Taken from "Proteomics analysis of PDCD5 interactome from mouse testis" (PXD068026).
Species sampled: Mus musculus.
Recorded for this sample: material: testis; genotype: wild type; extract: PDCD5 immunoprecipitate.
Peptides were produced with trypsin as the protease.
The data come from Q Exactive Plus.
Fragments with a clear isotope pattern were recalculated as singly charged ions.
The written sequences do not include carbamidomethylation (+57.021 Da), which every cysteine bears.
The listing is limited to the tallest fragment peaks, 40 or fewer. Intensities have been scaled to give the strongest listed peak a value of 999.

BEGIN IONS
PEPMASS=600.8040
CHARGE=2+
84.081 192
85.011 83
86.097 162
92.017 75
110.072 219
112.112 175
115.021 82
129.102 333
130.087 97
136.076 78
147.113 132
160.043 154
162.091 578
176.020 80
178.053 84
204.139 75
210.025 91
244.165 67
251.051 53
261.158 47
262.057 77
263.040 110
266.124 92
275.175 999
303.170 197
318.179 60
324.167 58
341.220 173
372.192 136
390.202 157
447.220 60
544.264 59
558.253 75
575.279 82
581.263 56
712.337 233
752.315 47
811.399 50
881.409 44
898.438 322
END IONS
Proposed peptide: [Delta:H(2)C(2)]-LYSVHQEGNK
Estimated probability: 0.70
Measured neutral mass: 1199.593 Da
Ion assignments: 147.113: y1; 261.158: y2; 318.179: y3; 447.220: y4; 575.279: y5; 712.337: y6; 811.399: y7; 898.438: y8; 303.170: b2; 390.202: b3; 129.102: y1-18; 130.087: y1-17; 558.253: y5-17; 881.409: y8-17; 372.192: b3-18; 112.112: a1; 275.175: a2; 266.124: int. HQ; 324.167: int. SVH; 84.081: Imm-K-17; 86.097: Imm-L/I; 110.072: Imm-H; 136.076: Imm-Y